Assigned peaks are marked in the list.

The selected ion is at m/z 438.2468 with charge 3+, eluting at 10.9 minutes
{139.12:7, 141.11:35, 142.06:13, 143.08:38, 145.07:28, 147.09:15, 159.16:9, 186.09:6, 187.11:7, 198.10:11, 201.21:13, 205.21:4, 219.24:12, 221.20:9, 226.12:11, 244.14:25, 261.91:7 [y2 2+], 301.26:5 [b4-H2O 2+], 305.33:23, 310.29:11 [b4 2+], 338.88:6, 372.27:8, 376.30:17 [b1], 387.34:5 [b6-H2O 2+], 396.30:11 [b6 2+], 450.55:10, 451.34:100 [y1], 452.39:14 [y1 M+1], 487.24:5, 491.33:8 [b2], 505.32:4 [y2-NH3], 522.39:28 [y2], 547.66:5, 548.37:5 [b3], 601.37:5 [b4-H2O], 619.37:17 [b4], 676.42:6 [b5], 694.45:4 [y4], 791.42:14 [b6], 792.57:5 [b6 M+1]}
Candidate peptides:
* (+304.21)-ADGAGDAK(+304.21) [near certain, 98%]
PTMs: an iTRAQ 8-plex tag on the N-terminus and an iTRAQ 8-plex tag on K8 | Chemical formula: C41[13C]14H93N15[15N]2O19 | Precursor error: -4.4 ppm | Explained intensity: 47% | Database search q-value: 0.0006

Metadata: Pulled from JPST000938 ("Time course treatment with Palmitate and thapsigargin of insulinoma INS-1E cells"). Sample from Rattus rattus. Sample conditions: material: INS-1E insulinoma cells; strain: INS-1E. For digestion, trypsin was used. The instrument was LTQ Orbitrap Velos, and the fragmentation method was CID. Low-resolution MS/MS; allow 0.5 m/z on fragment masses.